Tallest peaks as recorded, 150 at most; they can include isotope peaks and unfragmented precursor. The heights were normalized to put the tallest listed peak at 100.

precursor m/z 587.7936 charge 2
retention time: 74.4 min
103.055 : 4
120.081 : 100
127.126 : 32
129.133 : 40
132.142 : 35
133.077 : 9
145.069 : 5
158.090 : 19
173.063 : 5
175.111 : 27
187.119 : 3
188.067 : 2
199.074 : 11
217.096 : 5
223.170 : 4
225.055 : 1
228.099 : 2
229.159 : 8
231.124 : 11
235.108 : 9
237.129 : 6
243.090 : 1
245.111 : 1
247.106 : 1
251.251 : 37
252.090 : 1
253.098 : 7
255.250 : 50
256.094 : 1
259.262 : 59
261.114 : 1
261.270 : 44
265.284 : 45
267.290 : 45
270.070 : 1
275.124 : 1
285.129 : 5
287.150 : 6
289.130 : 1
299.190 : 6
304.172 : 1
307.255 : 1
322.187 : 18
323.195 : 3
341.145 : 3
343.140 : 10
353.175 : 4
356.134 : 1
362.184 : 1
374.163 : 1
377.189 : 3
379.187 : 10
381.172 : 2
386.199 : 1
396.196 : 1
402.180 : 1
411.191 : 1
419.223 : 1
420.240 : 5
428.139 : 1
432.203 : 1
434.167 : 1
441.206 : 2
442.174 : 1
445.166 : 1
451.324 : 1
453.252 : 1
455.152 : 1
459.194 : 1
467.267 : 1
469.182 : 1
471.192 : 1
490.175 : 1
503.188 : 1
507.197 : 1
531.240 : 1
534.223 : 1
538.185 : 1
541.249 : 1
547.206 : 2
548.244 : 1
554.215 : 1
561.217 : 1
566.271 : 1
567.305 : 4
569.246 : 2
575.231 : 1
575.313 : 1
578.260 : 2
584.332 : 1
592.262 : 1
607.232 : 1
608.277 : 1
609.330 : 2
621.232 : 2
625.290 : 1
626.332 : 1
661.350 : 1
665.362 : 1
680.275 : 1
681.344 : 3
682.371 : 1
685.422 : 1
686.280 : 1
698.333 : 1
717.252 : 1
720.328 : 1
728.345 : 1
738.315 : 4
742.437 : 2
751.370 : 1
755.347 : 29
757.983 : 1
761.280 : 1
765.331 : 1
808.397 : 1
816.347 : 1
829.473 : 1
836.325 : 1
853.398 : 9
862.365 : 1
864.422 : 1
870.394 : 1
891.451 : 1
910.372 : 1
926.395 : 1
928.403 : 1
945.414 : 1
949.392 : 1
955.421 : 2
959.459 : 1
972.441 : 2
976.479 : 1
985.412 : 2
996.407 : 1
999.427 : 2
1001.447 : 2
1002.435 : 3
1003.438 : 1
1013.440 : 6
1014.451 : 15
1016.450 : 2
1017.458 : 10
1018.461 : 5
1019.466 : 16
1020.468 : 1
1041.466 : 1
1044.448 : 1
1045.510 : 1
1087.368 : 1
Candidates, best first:
1. (+304.21)-DFNGDFR (prob. 0.80)
2. none of these (prob. 0.20)
Measured neutral mass: 1173.573 Da
Fragment assignments: 120.08 immonium F, 127.13 reporter, 129.13 reporter, 132.14 reporter, 158.09 y1-NH3, 322.19 y2, 420.24 b1, 434.17 internal FNGD, 567.31 b2, 608.28 y5, 681.34 b3, 738.32 y6-NH3, 755.35 y6, 853.40 b5

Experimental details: Taxon: Cricetulus griseus. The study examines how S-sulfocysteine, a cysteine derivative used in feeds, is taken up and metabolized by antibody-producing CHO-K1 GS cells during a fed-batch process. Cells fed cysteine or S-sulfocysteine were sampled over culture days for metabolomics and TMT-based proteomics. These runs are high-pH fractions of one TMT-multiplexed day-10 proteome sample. Experimental condition: run type: fraction series; strain: CHO-K1 GS; material: cells; extract: tryptic peptides, high pH reversed-phase fraction; fraction: fraction 2. The protease here was trypsin. Acquired on timsTOF Pro.